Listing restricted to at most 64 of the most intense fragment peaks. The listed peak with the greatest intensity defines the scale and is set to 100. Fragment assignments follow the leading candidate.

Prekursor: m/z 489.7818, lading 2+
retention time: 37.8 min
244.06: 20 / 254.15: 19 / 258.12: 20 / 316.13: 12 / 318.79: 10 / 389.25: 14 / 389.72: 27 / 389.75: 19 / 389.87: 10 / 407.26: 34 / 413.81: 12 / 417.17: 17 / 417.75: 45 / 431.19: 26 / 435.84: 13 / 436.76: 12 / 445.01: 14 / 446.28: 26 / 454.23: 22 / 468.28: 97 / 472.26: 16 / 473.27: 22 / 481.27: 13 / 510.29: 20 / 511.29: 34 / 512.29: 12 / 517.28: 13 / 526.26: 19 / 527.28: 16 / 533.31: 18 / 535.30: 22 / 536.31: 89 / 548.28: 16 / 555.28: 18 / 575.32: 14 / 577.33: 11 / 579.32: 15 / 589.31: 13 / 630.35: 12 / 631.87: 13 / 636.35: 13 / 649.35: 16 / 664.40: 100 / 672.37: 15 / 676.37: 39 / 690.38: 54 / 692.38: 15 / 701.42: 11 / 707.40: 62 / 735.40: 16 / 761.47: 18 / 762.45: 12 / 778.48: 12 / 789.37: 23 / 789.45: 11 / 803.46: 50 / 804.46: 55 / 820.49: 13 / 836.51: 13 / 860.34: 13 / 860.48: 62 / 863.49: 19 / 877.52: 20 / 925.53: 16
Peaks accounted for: 407.26 [y3], 536.31 [y4], 707.40 [y5], 820.49 [y6], 877.52 [y7], 690.38 [y5-NH3], 803.46 [y6-NH3], 860.48 [y7-NH3], 254.15 [b3-H2O], 555.28 [b5-NH3], 481.27 [precursor-NH3++]
Suggested sequence: TGLK[+43.0058]EFLK
Est. probability: 45%
Other contenders: TGLKEFLK[+43.0058] 45%
The fragments leave the site open.

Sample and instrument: Protease: trypsin. Data were collected on maXis.